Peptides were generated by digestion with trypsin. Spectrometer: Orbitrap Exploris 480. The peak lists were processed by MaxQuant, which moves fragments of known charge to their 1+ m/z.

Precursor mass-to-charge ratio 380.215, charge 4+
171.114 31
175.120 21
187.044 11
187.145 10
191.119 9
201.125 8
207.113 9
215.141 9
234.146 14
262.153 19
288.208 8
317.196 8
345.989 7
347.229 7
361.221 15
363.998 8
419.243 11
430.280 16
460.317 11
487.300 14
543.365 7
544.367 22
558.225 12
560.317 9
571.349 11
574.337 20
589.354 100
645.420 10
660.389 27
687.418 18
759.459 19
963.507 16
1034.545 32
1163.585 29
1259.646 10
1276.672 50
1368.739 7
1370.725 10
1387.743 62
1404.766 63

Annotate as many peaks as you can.
m/z 175.12: y(1) +R
m/z 288.21: y(2) +L
m/z 963.51: y(7)
m/z 1034.55: y(8) +A
m/z 1163.59: y(9) +E
m/z 1276.67: y(10) +L
m/z 1404.77: y(11) +K
m/z 1259.65: y(10)-NH3
m/z 1387.74: y(11)-NH3
m/z 234.15: b(4)-NH3++

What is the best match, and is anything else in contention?
#1 IKLEAERFENLR - 0.99

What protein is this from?
Serine--tRNA ligase, cytoplasmic (SARS1, P49591), residues 122 to 133.

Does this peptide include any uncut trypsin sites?
Yes; the enzyme missed 2, after K2 and R7.